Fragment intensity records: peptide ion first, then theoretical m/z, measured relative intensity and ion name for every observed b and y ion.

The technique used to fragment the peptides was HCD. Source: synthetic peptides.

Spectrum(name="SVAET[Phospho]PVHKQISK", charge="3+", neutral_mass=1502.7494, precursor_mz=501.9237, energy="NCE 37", ms2=[(740.44, 100, "y6"), (187.11, 98, "b2"), (234.14, 93, "y2"), (147.11, 79, "y1"), (468.78, 70, "y8++"), (936.56, 60, "y8"), (603.38, 43, "y5"), (659.33, 36, "y11++"), (370.72, 35, "y6++"), (475.29, 33, "y4"), (347.23, 25, "y3"), (839.51, 22, "y7"), (258.14, 14, "b3"), (568.20, 12, "b5"), (302.19, 4, "y5++")])

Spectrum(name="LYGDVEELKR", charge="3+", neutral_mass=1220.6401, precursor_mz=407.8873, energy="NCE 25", ms2=[(473.25, 100, "y8++"), (554.79, 69, "y9++"), (674.38, 23, "y5"), (387.23, 18, "y6++"), (545.34, 14, "y4"), (444.74, 8, "y7++"), (773.45, 7, "y6"), (277.15, 5, "b2"), (416.30, 5, "y3"), (945.50, 5, "y8"), (175.12, 4, "y1"), (888.48, 4, "y7"), (303.21, 3, "y2"), (337.70, 3, "y5++")])

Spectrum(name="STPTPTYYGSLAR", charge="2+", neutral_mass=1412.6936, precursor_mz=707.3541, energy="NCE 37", ms2=[(1027.52, 100, "y9"), (829.42, 40, "y7"), (666.36, 37, "y6"), (930.47, 35, "y8"), (503.29, 25, "y5"), (514.26, 18, "y9++"), (1225.62, 16, "y11"), (175.12, 11, "y1"), (1128.57, 10, "y10"), (189.09, 6, "b2"), (446.27, 3, "y4"), (246.16, 2, "y2"), (359.24, 2, "y3"), (564.79, 2, "y10++")])

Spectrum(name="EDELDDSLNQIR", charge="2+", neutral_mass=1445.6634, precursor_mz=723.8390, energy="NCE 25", ms2=[(960.47, 100, "y8"), (845.45, 50, "y7"), (374.12, 41, "b3"), (530.30, 39, "y4"), (730.42, 33, "y6"), (1073.56, 29, "y9"), (175.12, 23, "y1"), (643.39, 23, "y5"), (288.20, 21, "y2"), (416.26, 15, "y3"), (245.08, 14, "b2"), (487.20, 9, "b4"), (602.23, 8, "b5"), (1202.60, 8, "y10"), (537.28, 7, "y9++"), (601.80, 5, "y10++"), (717.26, 5, "b6"), (804.29, 4, "b7"), (1159.47, 4, "b10"), (917.37, 3, "b8"), (1272.56, 3, "b11")])

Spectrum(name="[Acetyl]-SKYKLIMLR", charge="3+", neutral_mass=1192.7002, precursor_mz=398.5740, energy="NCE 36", ms2=[(419.24, 100, "y3"), (532.33, 69, "y4"), (175.12, 51, "y1"), (645.41, 32, "y5"), (288.20, 29, "y2"), (421.21, 11, "b3"), (773.51, 10, "y6"), (258.14, 7, "b2"), (331.70, 6, "b5++"), (549.30, 6, "b4"), (662.39, 6, "b5"), (936.57, 5, "y7"), (210.13, 2, "y3++"), (211.11, 2, "b3++"), (468.79, 2, "y7++"), (532.84, 2, "y8++")])

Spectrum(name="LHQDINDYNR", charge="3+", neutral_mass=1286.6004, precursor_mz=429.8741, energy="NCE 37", ms2=[(251.15, 100, "b2"), (494.24, 68, "b4"), (452.23, 57, "y3"), (289.16, 46, "y2"), (175.12, 37, "y1"), (567.25, 32, "y4"), (379.21, 26, "b3"), (681.30, 20, "y5"), (607.32, 6, "b5"), (247.62, 5, "b4++")])

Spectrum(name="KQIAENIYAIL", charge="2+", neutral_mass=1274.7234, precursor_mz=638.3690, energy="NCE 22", ms2=[(1031.55, 100, "b9"), (516.28, 71, "b9++"), (245.19, 26, "y2"), (572.82, 23, "b10++"), (480.76, 21, "b8++"), (960.51, 16, "b8"), (797.45, 14, "b7"), (1144.64, 10, "b10"), (132.10, 4, "y1"), (479.29, 4, "y4"), (316.22, 3, "y3"), (399.23, 3, "b7++"), (570.32, 3, "b5"), (370.24, 2, "b3"), (441.28, 2, "b4"), (684.37, 2, "b6")])

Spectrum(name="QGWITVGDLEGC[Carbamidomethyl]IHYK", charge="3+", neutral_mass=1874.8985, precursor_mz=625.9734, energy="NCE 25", ms2=[(696.33, 100, "y12++"), (777.37, 50, "y6"), (596.28, 47, "y10++"), (645.81, 42, "y11++"), (906.41, 33, "y7"), (752.88, 29, "y13++"), (310.18, 18, "y2"), (510.25, 17, "y8++"), (1191.55, 17, "y10"), (845.92, 15, "y14++"), (147.11, 12, "y1"), (372.17, 12, "b3"), (857.42, 10, "b8"), (447.24, 8, "y3"), (1019.50, 8, "y8"), (186.09, 7, "b2"), (389.19, 7, "y6++"), (874.43, 7, "y15++"), (453.71, 6, "y7++"), (567.77, 6, "y9++"), (560.32, 4, "y4"), (720.35, 4, "y5"), (1134.52, 4, "y9"), (1290.61, 4, "y11"), (485.25, 3, "b4"), (586.30, 3, "b5"), (970.50, 3, "b9")])

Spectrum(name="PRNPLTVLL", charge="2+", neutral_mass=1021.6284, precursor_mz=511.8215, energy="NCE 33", ms2=[(778.46, 100, "b7"), (679.39, 42, "b6"), (245.19, 30, "y2"), (891.54, 18, "b8"), (340.20, 16, "b6++"), (132.10, 11, "y1"), (578.34, 10, "b5"), (389.73, 7, "b7++"), (289.67, 6, "b5++"), (368.20, 5, "b3"), (254.16, 3, "b2"), (233.13, 1, "b4++")])

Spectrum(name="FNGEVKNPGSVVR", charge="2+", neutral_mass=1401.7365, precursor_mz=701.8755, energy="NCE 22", ms2=[(728.40, 100, "y7"), (614.36, 87, "y6"), (571.32, 49, "y11++"), (856.50, 40, "y8"), (789.39, 34, "b7"), (955.57, 34, "y9"), (175.12, 30, "y1"), (628.34, 30, "y12++"), (675.35, 30, "b6"), (448.18, 23, "b4"), (547.25, 23, "b5"), (478.29, 17, "y9++"), (262.12, 13, "b2")])